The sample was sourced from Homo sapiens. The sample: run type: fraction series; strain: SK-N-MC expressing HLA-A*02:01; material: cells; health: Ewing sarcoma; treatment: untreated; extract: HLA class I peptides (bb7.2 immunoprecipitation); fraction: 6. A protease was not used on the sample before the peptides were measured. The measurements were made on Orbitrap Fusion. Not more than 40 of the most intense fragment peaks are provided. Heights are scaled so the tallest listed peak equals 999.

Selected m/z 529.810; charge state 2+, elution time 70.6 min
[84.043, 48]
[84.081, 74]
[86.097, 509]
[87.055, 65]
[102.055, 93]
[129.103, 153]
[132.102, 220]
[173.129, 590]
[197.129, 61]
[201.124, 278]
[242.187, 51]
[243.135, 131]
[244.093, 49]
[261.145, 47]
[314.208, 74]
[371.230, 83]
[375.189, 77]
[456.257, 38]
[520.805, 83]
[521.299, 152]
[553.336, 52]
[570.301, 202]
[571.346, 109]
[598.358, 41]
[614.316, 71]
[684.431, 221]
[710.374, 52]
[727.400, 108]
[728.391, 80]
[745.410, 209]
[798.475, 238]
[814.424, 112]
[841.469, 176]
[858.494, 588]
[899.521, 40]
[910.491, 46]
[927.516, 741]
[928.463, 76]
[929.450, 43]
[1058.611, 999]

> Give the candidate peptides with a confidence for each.
- SLIKEINEL, 99%

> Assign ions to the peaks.
132.102 y1 +L | 261.145 y2 +E | 375.189 y3 +N | 745.410 y6 +KEI | 858.494 y7 +I | 201.124 b2 +SL | 314.208 b3 +I | 571.346 b5 +KE | 684.431 b6 +I | 798.475 b7 +N | 927.516 b8 +E | 243.135 y2-H2O | 727.400 y6-H2O | 728.391 y6-NH3 | 841.469 y7-NH3 | 553.336 b5-H2O | 910.491 b8-NH3 | 173.129 a2 | 899.521 a8 | 520.805 precursor-H2O²⁺ | 521.299 precursor-NH3²⁺ | 1058.611 precursor | 242.187 internal-IK | 244.093 internal-NE | 371.230 internal-IKE | 84.043 Imm-E-H2O | 84.081 Imm-K-NH3 | 86.097 Imm-L/I | 87.055 Imm-N | 102.055 Imm-E